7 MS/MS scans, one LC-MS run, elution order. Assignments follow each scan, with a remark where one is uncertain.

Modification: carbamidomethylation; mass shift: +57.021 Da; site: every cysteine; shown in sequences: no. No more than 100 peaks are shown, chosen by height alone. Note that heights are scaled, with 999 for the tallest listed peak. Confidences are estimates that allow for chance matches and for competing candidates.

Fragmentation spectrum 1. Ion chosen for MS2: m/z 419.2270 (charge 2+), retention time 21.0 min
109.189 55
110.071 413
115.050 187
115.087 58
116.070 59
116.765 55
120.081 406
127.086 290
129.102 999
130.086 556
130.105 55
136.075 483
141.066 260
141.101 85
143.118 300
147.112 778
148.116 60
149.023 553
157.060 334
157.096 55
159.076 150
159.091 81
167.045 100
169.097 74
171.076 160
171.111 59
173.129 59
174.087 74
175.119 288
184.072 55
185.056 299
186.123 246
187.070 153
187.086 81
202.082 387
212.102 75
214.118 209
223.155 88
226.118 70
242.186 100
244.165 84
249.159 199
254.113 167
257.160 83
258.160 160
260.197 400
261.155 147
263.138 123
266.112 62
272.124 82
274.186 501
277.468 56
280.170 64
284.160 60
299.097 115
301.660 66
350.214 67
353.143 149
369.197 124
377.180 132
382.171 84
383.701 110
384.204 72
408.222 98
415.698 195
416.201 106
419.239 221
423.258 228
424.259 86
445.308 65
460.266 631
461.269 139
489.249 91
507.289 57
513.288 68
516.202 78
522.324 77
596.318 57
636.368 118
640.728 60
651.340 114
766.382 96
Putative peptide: NSNVYLK - highly likely, 85%
Molecular formula: C37H60N10O12
Bonds covered: 5 of 6
Ion assignments: 129.102: y1-H2O | 130.086: y1-NH3 | 130.105: y1-H2O M+1 | 136.075: imm(Y) | 147.112: y1 | 148.116: y1 M+1 | 174.087: a2 | 184.072: b2-H2O | 185.056: b2-NH3 | 202.082: b2 | 242.186: y2-H2O | 260.197: y2 | 299.097: b3-NH3 | 377.180: internal NVY | 423.258: y3 | 424.259: y3 M+1 | 522.324: y4 | 636.368: y5

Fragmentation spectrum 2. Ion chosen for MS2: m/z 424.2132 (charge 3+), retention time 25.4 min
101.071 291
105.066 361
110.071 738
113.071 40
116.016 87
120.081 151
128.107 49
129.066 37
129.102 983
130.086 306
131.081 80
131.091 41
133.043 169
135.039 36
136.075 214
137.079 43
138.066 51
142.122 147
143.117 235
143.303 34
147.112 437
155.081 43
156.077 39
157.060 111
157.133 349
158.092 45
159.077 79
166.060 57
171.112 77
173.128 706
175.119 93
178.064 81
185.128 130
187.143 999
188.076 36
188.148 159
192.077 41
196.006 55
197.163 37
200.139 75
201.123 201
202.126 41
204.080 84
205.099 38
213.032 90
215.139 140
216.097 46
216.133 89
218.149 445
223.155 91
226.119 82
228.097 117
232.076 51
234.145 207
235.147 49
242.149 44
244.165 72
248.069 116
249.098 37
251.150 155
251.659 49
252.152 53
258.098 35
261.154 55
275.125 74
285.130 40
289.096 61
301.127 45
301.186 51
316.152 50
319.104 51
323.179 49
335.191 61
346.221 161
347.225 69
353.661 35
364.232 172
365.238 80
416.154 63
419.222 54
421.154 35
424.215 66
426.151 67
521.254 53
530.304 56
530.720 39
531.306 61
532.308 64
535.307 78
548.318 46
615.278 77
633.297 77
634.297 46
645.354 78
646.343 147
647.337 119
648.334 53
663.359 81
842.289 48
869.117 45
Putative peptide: unknown

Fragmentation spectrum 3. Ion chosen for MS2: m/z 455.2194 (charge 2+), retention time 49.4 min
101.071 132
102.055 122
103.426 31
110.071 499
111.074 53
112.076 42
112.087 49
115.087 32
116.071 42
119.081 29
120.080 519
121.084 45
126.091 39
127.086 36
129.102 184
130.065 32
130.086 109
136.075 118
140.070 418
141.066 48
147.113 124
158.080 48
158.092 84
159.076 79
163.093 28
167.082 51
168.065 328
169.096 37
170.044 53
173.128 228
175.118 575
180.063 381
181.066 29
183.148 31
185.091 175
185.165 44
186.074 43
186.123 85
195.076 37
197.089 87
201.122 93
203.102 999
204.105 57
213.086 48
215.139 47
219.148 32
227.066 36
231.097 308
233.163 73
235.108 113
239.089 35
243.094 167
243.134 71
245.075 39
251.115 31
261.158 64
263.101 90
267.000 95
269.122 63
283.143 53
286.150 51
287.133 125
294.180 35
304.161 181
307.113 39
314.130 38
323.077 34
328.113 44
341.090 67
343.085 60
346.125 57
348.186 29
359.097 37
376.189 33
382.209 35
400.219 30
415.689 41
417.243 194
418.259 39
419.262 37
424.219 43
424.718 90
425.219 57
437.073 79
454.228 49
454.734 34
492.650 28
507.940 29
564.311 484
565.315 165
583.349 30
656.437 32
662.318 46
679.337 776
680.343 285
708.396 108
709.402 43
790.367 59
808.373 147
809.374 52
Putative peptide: TEDFLER - almost certain, 99%
Molecular formula: C39H60N10O15
Bonds covered: 6 of 6
Ion assignments: 102.055: imm(E) | 112.087: imm(R-NH3) | 120.080: imm(F) | 121.084: imm(F) M+1 | 158.092: y1-NH3 | 175.118: y1 | 203.102: a2 | 204.105: a2 M+1 | 213.086: b2-H2O | 215.139: internal LE-CO | 227.066: internal ED-H2O | 231.097: b2 | 233.163: internal FL-CO | 235.108: internal DF-CO | 243.134: internal LE | 245.075: internal ED | 261.158: internal FL | 263.101: internal DF | 286.150: y2-H2O | 287.133: y2-NH3 | 304.161: y2 | 328.113: b3-H2O | 346.125: b3 | 400.219: y3-NH3 | 417.243: y3 | 564.311: y4 | 565.315: y4 M+1 | 662.318: y5-NH3 | 679.337: y5 | 680.343: y5 M+1 | 790.367: y6-H2O | 808.373: y6 | 809.374: y6 M+1

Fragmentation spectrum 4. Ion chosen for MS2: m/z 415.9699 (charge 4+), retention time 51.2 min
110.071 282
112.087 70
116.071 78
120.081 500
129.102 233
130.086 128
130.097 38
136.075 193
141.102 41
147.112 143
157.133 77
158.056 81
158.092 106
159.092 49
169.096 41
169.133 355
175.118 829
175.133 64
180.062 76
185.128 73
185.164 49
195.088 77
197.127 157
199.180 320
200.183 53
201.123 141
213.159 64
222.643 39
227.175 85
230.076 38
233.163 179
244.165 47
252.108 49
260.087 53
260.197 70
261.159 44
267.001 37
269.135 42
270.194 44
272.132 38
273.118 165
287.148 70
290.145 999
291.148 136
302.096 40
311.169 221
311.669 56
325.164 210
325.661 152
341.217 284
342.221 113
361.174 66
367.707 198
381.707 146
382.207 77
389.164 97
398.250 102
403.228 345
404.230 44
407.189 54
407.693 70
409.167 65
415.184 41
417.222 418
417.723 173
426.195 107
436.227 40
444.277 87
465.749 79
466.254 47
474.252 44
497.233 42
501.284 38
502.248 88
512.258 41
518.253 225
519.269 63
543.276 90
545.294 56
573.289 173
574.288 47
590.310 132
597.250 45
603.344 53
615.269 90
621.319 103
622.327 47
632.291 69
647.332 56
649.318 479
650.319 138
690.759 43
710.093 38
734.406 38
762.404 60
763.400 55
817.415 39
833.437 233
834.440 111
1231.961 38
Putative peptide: no confident match

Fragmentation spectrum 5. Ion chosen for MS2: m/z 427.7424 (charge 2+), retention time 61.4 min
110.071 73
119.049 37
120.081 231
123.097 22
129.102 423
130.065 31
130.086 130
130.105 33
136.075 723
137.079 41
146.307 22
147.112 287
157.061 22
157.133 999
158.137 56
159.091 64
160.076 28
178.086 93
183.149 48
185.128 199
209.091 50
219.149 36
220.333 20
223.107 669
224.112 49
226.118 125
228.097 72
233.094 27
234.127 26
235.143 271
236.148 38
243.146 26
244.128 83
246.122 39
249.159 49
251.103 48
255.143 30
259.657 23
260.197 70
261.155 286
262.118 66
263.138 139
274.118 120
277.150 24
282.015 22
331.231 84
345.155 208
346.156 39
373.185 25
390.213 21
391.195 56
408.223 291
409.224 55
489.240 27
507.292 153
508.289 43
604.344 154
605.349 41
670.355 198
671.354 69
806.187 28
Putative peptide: ALYVFNK - highly likely, 90%
Molecular formula: C42H63N9O10
Bonds covered: 5 of 6
Ion assignments: 120.081: imm(F) | 129.102: y1-H2O | 130.086: y1-NH3 | 130.105: y1-H2O M+1 | 136.075: imm(Y) | 137.079: imm(Y) M+1 | 147.112: y1 | 157.133: a2 | 158.137: a2 M+1 | 185.128: b2 | 235.143: internal YV-CO | 236.148: internal YV-CO M+1 | 243.146: y2-H2O | 244.128: y2-NH3 | 261.155: y2 | 262.118: internal FN | 263.138: internal YV | 390.213: y3-H2O | 391.195: y3-NH3 | 408.223: y3 | 409.224: y3 M+1 | 507.292: y4 | 670.355: y5 | 671.354: y5 M+1

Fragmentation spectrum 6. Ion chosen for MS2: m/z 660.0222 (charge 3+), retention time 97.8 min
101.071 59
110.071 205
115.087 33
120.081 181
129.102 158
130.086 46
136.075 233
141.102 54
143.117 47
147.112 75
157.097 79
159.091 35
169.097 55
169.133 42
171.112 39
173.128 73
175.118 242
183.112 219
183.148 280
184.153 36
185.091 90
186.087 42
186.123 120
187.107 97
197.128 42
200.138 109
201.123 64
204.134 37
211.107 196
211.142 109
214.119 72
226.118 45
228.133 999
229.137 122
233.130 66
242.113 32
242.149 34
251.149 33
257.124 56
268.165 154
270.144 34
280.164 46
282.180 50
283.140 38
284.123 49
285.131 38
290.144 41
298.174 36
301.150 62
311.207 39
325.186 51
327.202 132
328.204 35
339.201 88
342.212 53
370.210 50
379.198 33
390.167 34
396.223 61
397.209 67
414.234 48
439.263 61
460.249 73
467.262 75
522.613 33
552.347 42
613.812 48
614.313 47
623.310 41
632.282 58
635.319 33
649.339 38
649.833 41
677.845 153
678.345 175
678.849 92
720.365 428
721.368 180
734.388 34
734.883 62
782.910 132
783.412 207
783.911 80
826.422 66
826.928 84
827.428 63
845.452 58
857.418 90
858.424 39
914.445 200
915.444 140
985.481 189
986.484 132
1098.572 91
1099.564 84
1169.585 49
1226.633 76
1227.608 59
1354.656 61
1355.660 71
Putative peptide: LNVSPLGAGALAGHPYGIDR - almost certain, 99%
Molecular formula: C88H140N26O26
Bonds covered: 17 of 19
Ion assignments: 110.071: imm(H) | 136.075: imm(Y) | 143.117: internal LG-CO | 157.097: internal SP-CO | 169.097: internal VS-H2O | 171.112: internal LG | 175.118: y1 | 183.148: internal PL-CO | 184.153: internal PL-CO M+1 | 185.091: internal SP | 186.087: internal GAG | 186.123: internal NV-CO | 187.107: internal VS | 200.138: a2 | 211.107: b2-NH3 | 211.142: internal PL | 214.119: internal NV | 228.133: b2 | 229.137: b2 M+1 | 242.149: internal LGA | 257.124: internal GAGA | 268.165: internal PLG | 280.164: internal SPL-H2O | 283.140: internal NVS-H2O | 290.144: y2 | 298.174: internal SPL | 301.150: internal NVS | 327.202: b3 | 328.204: b3 M+1 | 339.201: internal PLGA | 396.223: b4-H2O | 397.209: b4-NH3 | 414.234: b4 | 460.249: y4 | 467.262: internal PLGAGA | 613.812: y12(2+) | 614.313: y12(2+) M+1 | 623.310: y5 | 649.339: y13(2+) | 677.845: y14(2+) | 678.345: y14(2+) M+1 | 678.849: y14(2+) M+2 | 720.365: y6 | 721.368: y6 M+1 | 734.388: y15(2+) | 782.910: y16(2+) | 783.412: y16(2+) M+1 | 783.911: y16(2+) M+2 | 826.422: y17(2+) | 826.928: y17(2+) M+1 | 827.428: y17(2+) M+2 | 857.418: y7 | 858.424: y7 M+1 | 914.445: y8 | 915.444: y8 M+1 | 985.481: y9 | 986.484: y9 M+1 | 1098.572: y10 | 1169.585: y11 | 1226.633: y12 | 1354.656: y14 | 1355.660: y14 M+1

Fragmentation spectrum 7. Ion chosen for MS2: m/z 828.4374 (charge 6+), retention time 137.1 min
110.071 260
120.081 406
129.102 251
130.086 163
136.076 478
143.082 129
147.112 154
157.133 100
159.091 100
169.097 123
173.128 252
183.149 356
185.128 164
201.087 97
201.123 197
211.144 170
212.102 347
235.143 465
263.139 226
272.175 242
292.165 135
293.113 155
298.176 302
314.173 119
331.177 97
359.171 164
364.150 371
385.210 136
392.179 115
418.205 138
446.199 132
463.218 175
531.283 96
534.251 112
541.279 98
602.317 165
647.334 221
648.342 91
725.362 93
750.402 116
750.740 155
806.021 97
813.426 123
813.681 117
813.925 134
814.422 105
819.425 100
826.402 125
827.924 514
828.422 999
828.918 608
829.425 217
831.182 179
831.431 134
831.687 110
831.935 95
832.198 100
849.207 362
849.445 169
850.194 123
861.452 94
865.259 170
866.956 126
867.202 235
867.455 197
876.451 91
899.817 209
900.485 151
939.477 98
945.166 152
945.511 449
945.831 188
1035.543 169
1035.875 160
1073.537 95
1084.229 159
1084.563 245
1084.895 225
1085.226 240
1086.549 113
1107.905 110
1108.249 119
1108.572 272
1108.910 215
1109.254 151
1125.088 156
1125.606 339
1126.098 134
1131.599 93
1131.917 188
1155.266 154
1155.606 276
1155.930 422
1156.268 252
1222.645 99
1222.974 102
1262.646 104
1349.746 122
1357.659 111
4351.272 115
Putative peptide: unassigned

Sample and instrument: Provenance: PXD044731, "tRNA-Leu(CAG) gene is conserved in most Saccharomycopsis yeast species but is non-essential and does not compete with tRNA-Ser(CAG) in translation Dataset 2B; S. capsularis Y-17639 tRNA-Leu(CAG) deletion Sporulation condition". Sample origin: Saccharomycopsis capsularis. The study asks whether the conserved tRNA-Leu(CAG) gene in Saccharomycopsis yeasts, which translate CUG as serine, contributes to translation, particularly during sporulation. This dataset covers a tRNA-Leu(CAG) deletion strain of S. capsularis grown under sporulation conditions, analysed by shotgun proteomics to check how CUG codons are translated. Cells scraped from YM agar after 24 days; Preomics iST lysis, LysC/trypsin digestion, optional iST fractionation; C18 nanoLC (60 or 180 min gradient) on Q Exactive, data-dependent top-12 HCD. Recorded for this sample: strain: NRRL Y-17639; genotype: tRNA-Leu(CAG) deletion; material: cells; treatment: sporulation condition; medium: YM agar; time: 24 days at 25 °C. Digestion: trypsin. Measured on Q Exactive (HCD).